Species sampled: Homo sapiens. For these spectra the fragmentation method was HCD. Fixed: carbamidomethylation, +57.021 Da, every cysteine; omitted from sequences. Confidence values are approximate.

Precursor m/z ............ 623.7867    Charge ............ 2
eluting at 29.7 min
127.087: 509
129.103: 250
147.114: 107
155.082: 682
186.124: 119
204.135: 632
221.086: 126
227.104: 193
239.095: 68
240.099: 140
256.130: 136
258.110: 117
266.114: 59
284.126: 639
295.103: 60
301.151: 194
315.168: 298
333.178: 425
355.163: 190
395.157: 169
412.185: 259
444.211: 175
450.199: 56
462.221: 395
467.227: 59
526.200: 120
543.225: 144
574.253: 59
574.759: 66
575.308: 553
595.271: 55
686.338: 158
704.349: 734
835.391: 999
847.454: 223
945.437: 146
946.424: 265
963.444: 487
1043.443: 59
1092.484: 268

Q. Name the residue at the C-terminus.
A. Lysine, K.

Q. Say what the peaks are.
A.
a2: 127.087
y1-H2O: 129.103
y1: 147.114
b2: 155.082
y2-H2O: 186.124
y2: 204.135
int PE: 227.104
int EQ-H2O: 240.099
a3: 256.130
int EQ: 258.110
b3-H2O: 266.114
b3: 284.126
y3-H2O: 315.168
y3: 333.178
int PEQ: 355.163
b4-NH3: 395.157
b4: 412.185
y4-H2O: 444.211
y4: 462.221
b5-NH3: 526.200
b5: 543.225
y5: 575.308
y10²⁺: 595.271
y6-H2O: 686.338
y6: 704.349
y7: 835.391
y8-H2O: 945.437
y8-NH3: 946.424
y8: 963.444
b9: 1043.443
y9: 1092.484

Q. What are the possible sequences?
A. GPEQMELEEGK (secure, 99%)

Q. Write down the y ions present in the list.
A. y1, y2, y3, y4, y5, y6, y7, y8, y9 and y10.

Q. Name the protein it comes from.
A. 26S proteasome regulatory subunit 8 (PSMC5, P62195), residues 5 to 15.